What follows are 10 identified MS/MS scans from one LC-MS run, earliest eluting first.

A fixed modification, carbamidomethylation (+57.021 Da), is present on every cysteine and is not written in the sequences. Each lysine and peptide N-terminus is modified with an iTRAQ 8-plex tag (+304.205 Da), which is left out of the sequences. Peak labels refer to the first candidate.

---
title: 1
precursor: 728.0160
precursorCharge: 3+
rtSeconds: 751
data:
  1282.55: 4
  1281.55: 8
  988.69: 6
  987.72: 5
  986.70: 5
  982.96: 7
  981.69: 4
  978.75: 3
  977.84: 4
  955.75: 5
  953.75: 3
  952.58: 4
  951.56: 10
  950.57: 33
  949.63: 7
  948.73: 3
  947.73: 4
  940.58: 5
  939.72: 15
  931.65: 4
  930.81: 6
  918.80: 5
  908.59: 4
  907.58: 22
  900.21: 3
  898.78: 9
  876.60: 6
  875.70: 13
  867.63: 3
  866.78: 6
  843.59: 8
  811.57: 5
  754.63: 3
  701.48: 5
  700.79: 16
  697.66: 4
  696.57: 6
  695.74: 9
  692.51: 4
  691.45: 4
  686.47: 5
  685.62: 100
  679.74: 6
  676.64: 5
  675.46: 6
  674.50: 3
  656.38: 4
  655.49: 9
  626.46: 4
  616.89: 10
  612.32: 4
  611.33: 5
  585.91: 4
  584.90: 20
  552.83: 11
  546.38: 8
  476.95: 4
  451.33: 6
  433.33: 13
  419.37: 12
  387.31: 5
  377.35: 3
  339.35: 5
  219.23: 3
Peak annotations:
y4^2 451.33
y7^2 616.89
y8^2 674.50
y11^2 875.70
b1 433.33
b2 546.38
b3 675.46
b5 950.57
b8 1281.55
b5 isotope 951.56
b8 isotope 1282.55
Rank 1: QIECDSEDM[+15.9949]KM[+15.9949]R (99%)
Mass error: -2.9 ppm
Intensity explained: 21%
Bond coverage: 6 of 11
Residues the ladder does not order: S6-D8, M9-R12

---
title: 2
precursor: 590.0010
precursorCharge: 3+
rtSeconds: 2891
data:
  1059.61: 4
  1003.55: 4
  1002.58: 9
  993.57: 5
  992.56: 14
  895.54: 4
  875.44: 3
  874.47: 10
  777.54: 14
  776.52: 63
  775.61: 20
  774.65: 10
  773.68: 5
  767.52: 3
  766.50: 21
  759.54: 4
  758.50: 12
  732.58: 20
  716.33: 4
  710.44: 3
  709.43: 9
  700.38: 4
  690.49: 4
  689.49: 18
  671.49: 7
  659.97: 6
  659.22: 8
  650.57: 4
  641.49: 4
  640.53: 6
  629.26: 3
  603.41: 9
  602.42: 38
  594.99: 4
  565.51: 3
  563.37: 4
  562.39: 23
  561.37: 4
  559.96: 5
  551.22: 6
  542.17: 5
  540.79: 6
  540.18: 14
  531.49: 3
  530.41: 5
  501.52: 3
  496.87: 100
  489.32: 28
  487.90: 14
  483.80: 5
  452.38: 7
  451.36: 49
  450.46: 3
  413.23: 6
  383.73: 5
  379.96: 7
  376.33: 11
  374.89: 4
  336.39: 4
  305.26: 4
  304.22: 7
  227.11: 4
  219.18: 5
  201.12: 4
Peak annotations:
y1 451.36
y3 709.43
y4 766.50
y4^2 383.73
y5 895.54
y6 992.56
y6^2 496.87
y7^2 540.18
y9^2 640.53
b1 376.33
b2 489.32
b3 602.42
b4 689.49
b5 776.52
b7 1002.58
b8 1059.61
b8^2 530.41
b9^2 594.99
b10^2 659.22
y2-18 562.39
y6-18^2 487.90
b4-18 671.49
b5-18 758.50
y1 isotope 452.38
b3 isotope 603.41
b4 isotope 690.49
y3 isotope 710.44
b5-18 isotope 759.54
y4 isotope 767.52
b5 isotope 777.54
y6 isotope 993.57
b7 isotope 1003.55
Rank 1: ALLSSPEGEEK (99%)
Mass error: -3.6 ppm
Intensity explained: 74%
Bond coverage: 10 of 10
Residues the ladder does not order: none

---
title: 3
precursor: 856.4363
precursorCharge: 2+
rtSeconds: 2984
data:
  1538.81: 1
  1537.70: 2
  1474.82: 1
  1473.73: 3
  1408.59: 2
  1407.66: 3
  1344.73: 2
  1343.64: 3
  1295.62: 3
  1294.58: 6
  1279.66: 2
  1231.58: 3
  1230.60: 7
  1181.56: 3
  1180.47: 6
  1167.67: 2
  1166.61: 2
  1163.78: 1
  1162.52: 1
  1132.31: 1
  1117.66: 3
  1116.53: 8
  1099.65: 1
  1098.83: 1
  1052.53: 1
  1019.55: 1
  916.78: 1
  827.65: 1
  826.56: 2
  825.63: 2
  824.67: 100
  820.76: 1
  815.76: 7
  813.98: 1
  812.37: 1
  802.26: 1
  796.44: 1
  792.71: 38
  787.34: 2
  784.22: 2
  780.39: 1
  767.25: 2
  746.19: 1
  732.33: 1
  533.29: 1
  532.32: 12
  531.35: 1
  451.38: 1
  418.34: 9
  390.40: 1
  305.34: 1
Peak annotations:
y10 1180.47
y11 1294.58
b1 418.34
b2 532.32
b11 1537.70
y10 isotope 1181.56
y11 isotope 1295.62
b11 isotope 1538.81
Rank 1: INPSAEM[+15.9949]VM[+15.9949]IDR (90%)
Mass error: -0.4 ppm
Intensity explained: 16%
Bond coverage: 3 of 11
Residues the ladder does not order: P3-D11

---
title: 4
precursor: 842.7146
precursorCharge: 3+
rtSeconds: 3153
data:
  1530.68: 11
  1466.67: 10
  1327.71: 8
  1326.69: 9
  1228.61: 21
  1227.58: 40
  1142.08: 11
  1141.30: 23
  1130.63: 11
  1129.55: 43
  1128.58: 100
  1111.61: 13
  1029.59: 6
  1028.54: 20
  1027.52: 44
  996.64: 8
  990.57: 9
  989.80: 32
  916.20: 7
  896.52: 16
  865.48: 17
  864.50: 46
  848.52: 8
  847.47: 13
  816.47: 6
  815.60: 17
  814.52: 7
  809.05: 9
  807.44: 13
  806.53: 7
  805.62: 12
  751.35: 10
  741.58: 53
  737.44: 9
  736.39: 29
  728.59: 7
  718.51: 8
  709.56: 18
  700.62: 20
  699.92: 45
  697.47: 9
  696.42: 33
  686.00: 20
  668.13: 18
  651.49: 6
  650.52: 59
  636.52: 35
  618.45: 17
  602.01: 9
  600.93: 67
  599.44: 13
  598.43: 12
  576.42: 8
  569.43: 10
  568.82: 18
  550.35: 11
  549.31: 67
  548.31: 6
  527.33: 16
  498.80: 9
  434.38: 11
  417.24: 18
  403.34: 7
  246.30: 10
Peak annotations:
y2 246.30
y5 576.42
y6 736.39
y7 864.50
y8 1027.52
y9 1128.58
y10 1227.58
y11 1326.69
y13 1530.68
y14^2 847.47
y15^2 916.20
y16^2 989.80
b1 434.38
b2 549.31
b3 696.42
b4^2 417.24
b5 996.64
b5^2 498.80
b6^2 527.33
b7^2 600.93
b8^2 650.52
b9^2 699.92
b16^2 1141.30
y12-18^2 728.59
b10-18^2 741.58
b2 isotope 550.35
b3 isotope 697.47
y7 isotope 865.48
y8 isotope 1028.54
y9 isotope 1129.55
y10 isotope 1228.61
y11 isotope 1327.71
Rank 1: EDFHYGM[+15.9949]VVTYQCNTDAR (99%)
Mass error: -1.5 ppm
Intensity explained: 69%
Bond coverage: 14 of 17
Residues the ladder does not order: N14-D16, A17-R18

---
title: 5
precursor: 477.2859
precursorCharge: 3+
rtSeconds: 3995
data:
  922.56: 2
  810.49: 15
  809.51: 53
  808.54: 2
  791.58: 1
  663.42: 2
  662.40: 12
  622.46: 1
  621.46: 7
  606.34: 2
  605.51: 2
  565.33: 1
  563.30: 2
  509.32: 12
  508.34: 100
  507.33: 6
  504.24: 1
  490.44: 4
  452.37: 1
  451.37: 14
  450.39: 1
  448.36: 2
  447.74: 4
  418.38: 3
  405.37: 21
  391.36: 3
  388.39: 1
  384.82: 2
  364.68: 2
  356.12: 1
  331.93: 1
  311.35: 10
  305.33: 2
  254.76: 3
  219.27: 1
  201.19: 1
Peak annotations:
y1 451.37
y2 508.34
y2^2 254.76
y3 621.46
y3^2 311.35
y4^2 384.82
b1 418.38
b3 662.40
b4 809.51
b4^2 405.37
b5 922.56
y1 isotope 452.37
y2 isotope 509.32
y3 isotope 622.46
b3 isotope 663.42
b4 isotope 810.49
Rank 1: IDEFIGK (99%)
Mass error: -5.5 ppm
Intensity explained: 86%
Bond coverage: 5 of 6
Residues the ladder does not order: D2-E3

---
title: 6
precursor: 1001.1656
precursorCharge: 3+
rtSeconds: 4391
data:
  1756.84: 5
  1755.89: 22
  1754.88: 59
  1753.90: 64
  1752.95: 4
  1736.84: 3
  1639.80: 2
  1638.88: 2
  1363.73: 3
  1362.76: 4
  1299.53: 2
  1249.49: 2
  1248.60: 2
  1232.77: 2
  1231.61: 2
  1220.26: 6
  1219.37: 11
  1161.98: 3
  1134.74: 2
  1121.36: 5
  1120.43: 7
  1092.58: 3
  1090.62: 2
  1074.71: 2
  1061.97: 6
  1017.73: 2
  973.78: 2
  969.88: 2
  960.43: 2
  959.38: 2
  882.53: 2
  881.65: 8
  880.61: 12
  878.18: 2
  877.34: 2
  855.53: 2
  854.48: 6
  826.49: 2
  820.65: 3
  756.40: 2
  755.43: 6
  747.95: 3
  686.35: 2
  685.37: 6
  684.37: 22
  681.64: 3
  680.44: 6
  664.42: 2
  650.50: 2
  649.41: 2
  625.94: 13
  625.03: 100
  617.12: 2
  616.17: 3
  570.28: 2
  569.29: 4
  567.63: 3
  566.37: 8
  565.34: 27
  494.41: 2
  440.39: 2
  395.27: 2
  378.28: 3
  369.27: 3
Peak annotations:
y3 395.27
y5 565.34
y6 680.44
y8 880.61
y11 1248.60
y11^2 625.03
y14 1639.80
b10 1362.76
b11^2 755.43
b12 1638.88
b13 1753.90
b19^2 1219.37
y3-17 378.28
y11-17 1231.61
b13-17 1736.84
y5 isotope 566.37
y8 isotope 881.65
y11-17 isotope 1232.77
b13 isotope 1754.88
Rank 1: RGGPPFAFVEFEDPRDAEDAVYGR (90%)
Mass error: +2.6 ppm
Intensity explained: 64%
Bond coverage: 8 of 23
Residues the ladder does not order: R1-E10, P14-D16, A17-E18, A20-V21, Y22-R24

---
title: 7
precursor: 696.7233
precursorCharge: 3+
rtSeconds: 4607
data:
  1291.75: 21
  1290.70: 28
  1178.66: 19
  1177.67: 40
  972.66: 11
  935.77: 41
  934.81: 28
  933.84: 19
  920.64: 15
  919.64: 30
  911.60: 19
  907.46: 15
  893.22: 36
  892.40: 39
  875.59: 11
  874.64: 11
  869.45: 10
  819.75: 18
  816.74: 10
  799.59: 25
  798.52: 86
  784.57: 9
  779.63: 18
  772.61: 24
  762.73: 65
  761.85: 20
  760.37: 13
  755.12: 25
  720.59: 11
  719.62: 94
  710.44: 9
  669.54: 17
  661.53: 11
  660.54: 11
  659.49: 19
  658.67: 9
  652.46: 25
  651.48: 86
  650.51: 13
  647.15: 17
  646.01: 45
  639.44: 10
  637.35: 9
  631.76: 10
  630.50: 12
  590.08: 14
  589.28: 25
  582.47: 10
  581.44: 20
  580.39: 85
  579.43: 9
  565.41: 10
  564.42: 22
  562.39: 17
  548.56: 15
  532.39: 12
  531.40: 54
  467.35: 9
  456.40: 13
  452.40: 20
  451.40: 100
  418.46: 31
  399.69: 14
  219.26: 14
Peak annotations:
y1 451.40
y2 580.39
y3 651.48
y4 798.52
y5 911.60
y5^2 456.40
y10^2 779.63
b1 418.46
b2 531.40
b3 659.49
b4 772.61
b5 919.64
b7 1177.67
b8 1290.70
b8^2 646.01
b9^2 719.62
b10^2 755.12
b11^2 819.75
y2-18 562.39
b9-18^2 710.44
y1 isotope 452.40
b2 isotope 532.39
y2 isotope 581.44
y3 isotope 652.46
y4 isotope 799.59
b5 isotope 920.64
b7 isotope 1178.66
b8 isotope 1291.75
Rank 1: LIQLM[+15.9949]EEIM[+15.9949]AEK (99%)
Mass error: +0.6 ppm
Intensity explained: 62%
Bond coverage: 10 of 11
Residues the ladder does not order: none

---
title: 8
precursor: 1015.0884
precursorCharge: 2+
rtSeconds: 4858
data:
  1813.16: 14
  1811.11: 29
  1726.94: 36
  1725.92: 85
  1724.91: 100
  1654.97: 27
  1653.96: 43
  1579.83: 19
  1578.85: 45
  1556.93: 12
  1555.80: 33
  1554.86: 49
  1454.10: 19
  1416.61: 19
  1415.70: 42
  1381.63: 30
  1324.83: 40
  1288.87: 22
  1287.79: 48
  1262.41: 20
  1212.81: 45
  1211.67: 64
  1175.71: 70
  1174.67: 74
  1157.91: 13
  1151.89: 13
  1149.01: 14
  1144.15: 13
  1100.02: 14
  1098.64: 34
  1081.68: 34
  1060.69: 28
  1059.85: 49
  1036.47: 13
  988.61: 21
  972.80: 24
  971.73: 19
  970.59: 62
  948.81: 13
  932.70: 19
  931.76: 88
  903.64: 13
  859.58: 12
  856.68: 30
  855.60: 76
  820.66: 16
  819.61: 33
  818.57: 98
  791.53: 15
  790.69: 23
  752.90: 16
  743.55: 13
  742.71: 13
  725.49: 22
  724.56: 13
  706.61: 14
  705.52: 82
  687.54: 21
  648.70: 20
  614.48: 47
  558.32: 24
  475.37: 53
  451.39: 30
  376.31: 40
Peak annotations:
y1 451.39
y2 614.48
y4 855.60
y5 970.59
y6 1098.64
y7 1211.67
y8 1324.83
y10 1554.86
y11 1653.96
b1 376.31
b2 475.37
b4 705.52
b5 818.57
b6 931.76
b8 1174.67
b9 1287.79
b10 1415.70
b11 1578.85
y3-18 724.56
y3-17 725.49
b3-18 558.32
b4-18 687.54
a6 903.64
b4 isotope 706.61
b5 isotope 819.61
y4 isotope 856.68
b6 isotope 932.70
y5 isotope 971.73
y7 isotope 1212.81
b9 isotope 1288.87
b10 isotope 1416.61
y10 isotope 1555.80
b11 isotope 1579.83
y11 isotope 1654.97
Rank 1: AVTEILQDIQYK (99%)
Mass error: -4.6 ppm
Intensity explained: 64%
Bond coverage: 10 of 11
Residues the ladder does not order: T3-E4

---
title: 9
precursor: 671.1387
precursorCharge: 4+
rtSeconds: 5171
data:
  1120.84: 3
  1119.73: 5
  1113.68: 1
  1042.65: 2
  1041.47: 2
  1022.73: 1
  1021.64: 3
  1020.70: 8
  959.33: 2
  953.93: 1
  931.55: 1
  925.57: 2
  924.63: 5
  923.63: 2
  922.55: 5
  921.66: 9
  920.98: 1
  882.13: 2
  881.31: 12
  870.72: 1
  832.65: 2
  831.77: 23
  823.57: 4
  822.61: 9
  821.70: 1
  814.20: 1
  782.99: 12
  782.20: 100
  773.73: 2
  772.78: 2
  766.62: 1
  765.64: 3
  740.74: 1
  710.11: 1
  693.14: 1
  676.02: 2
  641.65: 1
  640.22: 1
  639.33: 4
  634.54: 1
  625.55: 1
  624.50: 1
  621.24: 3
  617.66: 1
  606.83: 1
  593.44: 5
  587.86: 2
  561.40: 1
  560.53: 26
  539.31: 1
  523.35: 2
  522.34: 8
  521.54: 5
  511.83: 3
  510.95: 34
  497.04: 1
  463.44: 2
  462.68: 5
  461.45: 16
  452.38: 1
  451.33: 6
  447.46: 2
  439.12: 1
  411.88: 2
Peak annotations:
y1 451.33
y2 522.34
y3 593.44
y6 924.63
y12^2 782.20
y13^2 831.77
y14^2 881.31
y16^2 959.33
b4 765.64
b6 921.66
b6^2 461.45
b7^2 510.95
b8 1119.73
b8^2 560.53
b5 or y13-18^2 822.61
y1 isotope 452.38
y2 isotope 523.35
b4 isotope 766.62
b6 isotope 922.55
y6 isotope 925.57
b8 isotope 1120.84
Rank 1: SFLIGVVVPDPESLPSFAAK (99%)
Mass error: -1.6 ppm
Intensity explained: 74%
Bond coverage: 8 of 19
Residues the ladder does not order: S1-I4, G5-V6, P9-L14, P15-F17

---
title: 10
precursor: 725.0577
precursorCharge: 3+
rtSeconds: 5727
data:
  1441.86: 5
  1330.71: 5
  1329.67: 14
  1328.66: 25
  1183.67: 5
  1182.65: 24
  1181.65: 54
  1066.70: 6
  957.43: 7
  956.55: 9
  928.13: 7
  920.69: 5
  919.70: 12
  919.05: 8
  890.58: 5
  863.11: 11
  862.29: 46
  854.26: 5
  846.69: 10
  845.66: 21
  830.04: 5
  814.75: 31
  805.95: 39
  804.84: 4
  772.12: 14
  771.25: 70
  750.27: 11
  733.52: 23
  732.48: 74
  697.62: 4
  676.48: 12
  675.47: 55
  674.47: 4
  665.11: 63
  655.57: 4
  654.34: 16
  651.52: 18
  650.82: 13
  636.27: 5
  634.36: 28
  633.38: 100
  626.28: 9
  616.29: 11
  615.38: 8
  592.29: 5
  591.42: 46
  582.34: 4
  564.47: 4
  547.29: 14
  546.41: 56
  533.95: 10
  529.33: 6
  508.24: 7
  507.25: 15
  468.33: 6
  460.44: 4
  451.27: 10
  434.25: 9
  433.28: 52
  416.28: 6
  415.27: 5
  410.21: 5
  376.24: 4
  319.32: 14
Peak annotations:
y3 319.32
y6 633.38
y7 732.48
y8 845.66
y13^2 750.27
b1 376.24
b4 675.47
b7 1066.70
b7^2 533.95
b8 1181.65
b8^2 591.42
b9 1328.66
b9^2 665.11
b10 1441.86
b11^2 771.25
b14^2 928.13
b15^2 956.55
y5-17 529.33
y6-18 615.38
y6-17 616.29
y16-18^2 890.58
b8-18^2 582.34
b14-18^2 919.05
y4 or b2 433.28
b3 or y5 546.41
y14^2 or b12^2 814.75
b13-18^2 or y15-18^2 862.29
y6 isotope 634.36
b4 isotope 676.48
y7 isotope 733.52
y8 isotope 846.69
b8 isotope 1182.65
b9 isotope 1329.67
Rank 1: AGLEPFFDFIVSINGSR (99%)
Mass error: -0.4 ppm
Intensity explained: 77%
Bond coverage: 9 of 16
Residues the ladder does not order: G2-E4, P5-F7, S12-N14, S16-R17

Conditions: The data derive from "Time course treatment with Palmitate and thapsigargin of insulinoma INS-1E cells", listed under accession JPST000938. The origin of the sample is Rattus rattus. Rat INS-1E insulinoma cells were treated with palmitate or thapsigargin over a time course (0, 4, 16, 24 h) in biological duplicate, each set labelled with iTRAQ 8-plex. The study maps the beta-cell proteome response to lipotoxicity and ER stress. The protease used was trypsin. Spectra were recorded on LTQ Orbitrap Velos using CID fragmentation. MS2 resolution: low (0.5 m/z tolerance).